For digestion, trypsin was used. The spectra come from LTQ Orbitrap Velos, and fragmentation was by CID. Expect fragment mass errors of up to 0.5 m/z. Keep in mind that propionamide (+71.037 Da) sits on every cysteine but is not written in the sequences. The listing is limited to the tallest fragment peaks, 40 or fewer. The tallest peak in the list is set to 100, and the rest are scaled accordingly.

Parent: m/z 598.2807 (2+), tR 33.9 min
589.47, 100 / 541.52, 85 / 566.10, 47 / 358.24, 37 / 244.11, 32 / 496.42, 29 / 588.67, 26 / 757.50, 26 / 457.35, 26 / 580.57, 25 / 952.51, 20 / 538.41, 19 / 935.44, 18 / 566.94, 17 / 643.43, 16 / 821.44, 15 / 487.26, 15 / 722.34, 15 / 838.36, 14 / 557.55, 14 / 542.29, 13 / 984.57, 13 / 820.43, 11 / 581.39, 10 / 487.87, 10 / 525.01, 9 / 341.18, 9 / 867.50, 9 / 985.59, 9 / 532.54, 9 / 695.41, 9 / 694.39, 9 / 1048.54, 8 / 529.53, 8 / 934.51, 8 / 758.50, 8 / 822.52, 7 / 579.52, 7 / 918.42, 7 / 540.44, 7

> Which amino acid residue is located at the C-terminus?
K, lysine.

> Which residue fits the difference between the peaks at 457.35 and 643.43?
The observed gap, 186.08, agrees with the residue mass of tryptophan (W), 186.08.

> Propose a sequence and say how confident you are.
FGSM[+15.9949]NWVNPK
Reliability: 99%
Other possibilities: nothing close

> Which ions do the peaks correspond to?
589.47 [precursor-H2O 2+], 358.24 [y3], 244.11 [y2], 496.42 [y8 2+], 757.50 [y6], 457.35 [y4], 952.51 [b8], 935.44 [b8-NH3], 643.43 [y5], 821.44 [b7-NH3], 722.34 [b6-NH3], 838.36 [b7], 820.43 [b7-H2O], 525.01 [y9 2+], 341.18 [y3-NH3], 1048.54 [y9], 934.51 [b8-H2O], 758.50 [y6 M+1], 822.52 [b7-NH3 M+1]